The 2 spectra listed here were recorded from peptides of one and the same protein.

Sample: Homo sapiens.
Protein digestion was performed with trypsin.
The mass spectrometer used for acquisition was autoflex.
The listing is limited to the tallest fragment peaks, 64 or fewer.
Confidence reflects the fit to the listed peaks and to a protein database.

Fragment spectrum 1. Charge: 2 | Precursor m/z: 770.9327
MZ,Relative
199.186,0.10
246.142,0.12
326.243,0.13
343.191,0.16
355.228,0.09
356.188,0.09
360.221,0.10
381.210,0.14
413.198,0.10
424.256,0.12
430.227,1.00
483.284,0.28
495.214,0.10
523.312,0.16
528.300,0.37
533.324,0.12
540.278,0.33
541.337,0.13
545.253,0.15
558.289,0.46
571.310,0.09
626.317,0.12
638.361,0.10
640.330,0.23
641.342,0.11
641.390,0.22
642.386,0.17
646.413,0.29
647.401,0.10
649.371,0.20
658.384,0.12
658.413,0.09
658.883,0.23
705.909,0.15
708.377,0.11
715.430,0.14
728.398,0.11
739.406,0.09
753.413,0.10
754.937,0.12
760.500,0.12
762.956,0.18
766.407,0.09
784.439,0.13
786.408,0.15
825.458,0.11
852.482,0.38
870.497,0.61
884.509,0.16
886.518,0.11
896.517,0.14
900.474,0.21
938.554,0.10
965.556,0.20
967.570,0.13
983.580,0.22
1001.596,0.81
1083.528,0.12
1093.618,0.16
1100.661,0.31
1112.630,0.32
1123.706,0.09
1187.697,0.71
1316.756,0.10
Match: LLVSDIQTIQPSLN (near certain)
Peak annotations:
y2	246.142
b3	326.243
y4-NH3	413.198
y4	430.227
b5	528.300
y5-H2O	540.278
y5	558.289
b6	641.390
b8-H2O	852.482
b8	870.497
y8	900.474
b9-H2O	965.556
b9	983.580
b10-H2O	1093.618

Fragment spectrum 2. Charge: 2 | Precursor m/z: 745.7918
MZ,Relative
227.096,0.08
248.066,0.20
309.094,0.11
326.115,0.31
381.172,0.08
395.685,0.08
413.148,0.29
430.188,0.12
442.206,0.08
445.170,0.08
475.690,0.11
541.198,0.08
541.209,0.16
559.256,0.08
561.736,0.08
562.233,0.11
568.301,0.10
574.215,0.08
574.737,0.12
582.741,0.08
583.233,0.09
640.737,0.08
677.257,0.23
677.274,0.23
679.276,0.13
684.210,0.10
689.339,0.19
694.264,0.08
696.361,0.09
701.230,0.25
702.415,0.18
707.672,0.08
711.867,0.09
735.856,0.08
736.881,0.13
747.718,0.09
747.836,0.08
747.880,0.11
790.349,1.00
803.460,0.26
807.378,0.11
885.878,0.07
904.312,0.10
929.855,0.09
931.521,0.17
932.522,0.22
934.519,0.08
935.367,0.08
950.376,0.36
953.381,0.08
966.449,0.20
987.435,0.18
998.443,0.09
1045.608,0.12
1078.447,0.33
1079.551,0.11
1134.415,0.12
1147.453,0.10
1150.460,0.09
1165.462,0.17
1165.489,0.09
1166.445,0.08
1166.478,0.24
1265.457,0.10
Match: HFNYDIC[+57.0215]QSC[+57.0215]F (near certain)
Peak annotations:
SC[+57.0215] internal	248.066
y2	326.115
b3-H2O	381.172
b6++	395.685
y3	413.148
b7++	475.690
y4	541.209
b4	562.233
b9-NH3++	574.737
b9++	583.233
b5	677.274
y5-NH3	684.210
y5	701.230
b6	790.349
b7	950.376
b8	1078.447
b9-H2O	1147.453
b9	1165.462

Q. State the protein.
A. Dystrophin (DMD, P11532).